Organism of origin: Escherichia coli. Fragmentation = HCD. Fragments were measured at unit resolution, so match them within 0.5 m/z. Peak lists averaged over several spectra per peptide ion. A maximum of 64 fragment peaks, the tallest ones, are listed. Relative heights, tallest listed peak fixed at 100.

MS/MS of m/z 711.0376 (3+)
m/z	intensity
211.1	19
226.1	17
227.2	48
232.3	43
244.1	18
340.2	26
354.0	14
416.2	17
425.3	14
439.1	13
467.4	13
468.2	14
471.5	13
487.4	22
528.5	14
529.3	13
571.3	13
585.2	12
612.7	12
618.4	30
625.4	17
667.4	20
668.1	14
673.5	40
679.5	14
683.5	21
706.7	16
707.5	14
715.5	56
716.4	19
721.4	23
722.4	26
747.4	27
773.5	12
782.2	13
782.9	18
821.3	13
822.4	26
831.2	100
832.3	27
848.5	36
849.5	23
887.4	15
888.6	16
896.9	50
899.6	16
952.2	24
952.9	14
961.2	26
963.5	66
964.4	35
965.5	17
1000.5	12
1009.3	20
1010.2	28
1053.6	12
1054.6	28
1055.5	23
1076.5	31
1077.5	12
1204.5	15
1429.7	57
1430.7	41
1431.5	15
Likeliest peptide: L[Label:13C(6)]PEMPKPQQLDTEMAQLR - 0.99
PTMs: a heavy SILAC label on L1
Protein's organism: Escherichia coli
Matched peaks: 416.2 y3; 487.4 y4; 528.5 b9++; 618.4 y5; 715.5 y12++; 747.4 y6; 848.5 y7; 849.5 y7 isotope; 963.5 y8; 964.4 y8 isotope; 1076.5 y9; 1077.5 y9 isotope; 1204.5 y10; 1429.7 y12; 1430.7 y12 isotope